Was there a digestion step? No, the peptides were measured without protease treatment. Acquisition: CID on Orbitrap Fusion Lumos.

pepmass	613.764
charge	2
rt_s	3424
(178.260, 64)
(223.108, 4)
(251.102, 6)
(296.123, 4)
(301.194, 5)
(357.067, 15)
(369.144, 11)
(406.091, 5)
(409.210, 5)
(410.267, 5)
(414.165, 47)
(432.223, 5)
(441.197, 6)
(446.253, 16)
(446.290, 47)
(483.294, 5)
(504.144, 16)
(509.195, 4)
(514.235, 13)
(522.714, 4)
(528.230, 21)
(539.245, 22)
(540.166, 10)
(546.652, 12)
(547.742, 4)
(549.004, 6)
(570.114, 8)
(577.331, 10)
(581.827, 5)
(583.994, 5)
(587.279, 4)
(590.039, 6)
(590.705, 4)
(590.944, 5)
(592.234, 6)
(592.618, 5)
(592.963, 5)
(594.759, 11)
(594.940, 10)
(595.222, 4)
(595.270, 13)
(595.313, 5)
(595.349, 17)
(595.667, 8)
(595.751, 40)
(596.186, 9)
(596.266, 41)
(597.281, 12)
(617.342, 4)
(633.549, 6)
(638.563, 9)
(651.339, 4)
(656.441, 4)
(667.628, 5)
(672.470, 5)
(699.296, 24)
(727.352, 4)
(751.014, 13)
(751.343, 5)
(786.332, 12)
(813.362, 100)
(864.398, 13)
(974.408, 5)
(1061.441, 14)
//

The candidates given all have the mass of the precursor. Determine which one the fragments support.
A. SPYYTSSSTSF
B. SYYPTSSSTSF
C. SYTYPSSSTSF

B

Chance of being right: 0.99
Peak annotations: 223.11 [a2], 251.10 [b2], 414.17 [b3], 441.20 [y4], 528.23 [y5], 699.30 [b6], 786.33 [b7], 813.36 [y8], 974.41 [b9], 1061.44 [b10]